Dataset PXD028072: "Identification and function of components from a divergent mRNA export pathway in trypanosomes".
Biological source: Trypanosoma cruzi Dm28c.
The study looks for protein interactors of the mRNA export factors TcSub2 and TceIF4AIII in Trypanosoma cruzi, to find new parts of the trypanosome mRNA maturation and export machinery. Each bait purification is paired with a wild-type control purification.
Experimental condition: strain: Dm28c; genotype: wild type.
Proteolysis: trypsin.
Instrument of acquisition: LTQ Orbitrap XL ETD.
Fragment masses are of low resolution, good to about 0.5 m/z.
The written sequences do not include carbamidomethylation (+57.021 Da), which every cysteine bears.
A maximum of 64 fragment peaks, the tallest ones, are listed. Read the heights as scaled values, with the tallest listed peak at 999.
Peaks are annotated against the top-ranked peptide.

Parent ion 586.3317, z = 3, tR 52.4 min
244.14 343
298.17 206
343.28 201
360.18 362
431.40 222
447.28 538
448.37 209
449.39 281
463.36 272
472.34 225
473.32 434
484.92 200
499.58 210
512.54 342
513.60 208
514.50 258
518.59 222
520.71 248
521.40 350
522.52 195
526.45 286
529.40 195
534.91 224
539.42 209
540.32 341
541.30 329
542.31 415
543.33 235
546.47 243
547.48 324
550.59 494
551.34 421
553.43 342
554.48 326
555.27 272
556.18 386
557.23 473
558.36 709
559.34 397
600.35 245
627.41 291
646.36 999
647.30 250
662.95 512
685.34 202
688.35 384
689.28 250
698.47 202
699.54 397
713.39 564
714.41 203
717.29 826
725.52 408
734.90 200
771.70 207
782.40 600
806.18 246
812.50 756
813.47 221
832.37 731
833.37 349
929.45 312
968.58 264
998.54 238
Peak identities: 360.18 = y4 | 447.28 = y5 +S | 646.36 = y7 +AQ | 717.29 = y8 +A | 832.37 = y9 +D | 473.32 = y10^2 +L | 529.40 = b5 | 600.35 = b6 +A | 713.39 = b7 +I | 812.50 = b8 +V | 463.36 = b9^2 +L | 520.71 = b10^2 +D | 556.18 = b11^2 +A | 699.54 = b14^2 +AQS | 734.90 = b15^2 +A | 806.18 = b17^2 +AA | 448.37 = y5 13C | 647.30 = y7 13C | 714.41 = b7 13C | 813.47 = b8 13C | 833.37 = y9 13C
Match: LKDATAIVLDAAQSAAAK
ID confidence: 99%
Formula: C76H133N21O26; Calculated mass: 1755.9731 Da; Error: +0.1 ppm; Matched intensity: 39%; Backbone bonds with an ion: 11 of 17; Order taken from the database: L1-T5, A12-Q13